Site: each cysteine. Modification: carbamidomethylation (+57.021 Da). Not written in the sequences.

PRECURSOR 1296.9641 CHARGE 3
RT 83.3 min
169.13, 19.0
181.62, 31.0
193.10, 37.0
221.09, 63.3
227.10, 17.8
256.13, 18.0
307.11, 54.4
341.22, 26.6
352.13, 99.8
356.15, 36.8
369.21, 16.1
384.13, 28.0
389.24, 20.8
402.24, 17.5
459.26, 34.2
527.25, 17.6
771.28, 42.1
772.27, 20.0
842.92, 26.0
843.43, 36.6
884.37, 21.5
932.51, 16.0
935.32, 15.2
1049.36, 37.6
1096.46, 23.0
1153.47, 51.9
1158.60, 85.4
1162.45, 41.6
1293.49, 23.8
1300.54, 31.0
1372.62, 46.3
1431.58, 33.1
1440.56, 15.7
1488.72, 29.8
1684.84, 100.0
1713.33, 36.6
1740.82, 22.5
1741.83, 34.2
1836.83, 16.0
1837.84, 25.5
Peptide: GYMLPEEPYIHTNYQPTGIPVSDQPENQTTVLEK
Probability correct: 60%
Matched peaks:
193.10 a2
221.09 b2
256.13 internal-PTG
352.13 b3
356.15 internal-PEE
369.21 internal-PTGI
389.24 y3
527.25 internal-PVSDQ
842.92 y15(2+)
843.43 y15(2+) isotope
932.51 y8
1158.60 y10
1488.72 y13
1684.84 y15
1741.83 b31-18(2+)
1836.83 b15
1837.84 b15 isotope

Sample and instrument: The material is from Cricetulus griseus. The sample: strain: CHO-K1GS (non-antibody producing); material: cell pellet; medium: CD FortiCHO with 4 mM L-glutamine; treatment: cycloheximide before harvest; dose: 100 µg/ml for 5 min; time: 96 h (exponential phase). The peptides result from digestion with trypsin. Recorded with HCD fragmentation (instrument: Orbitrap Eclipse).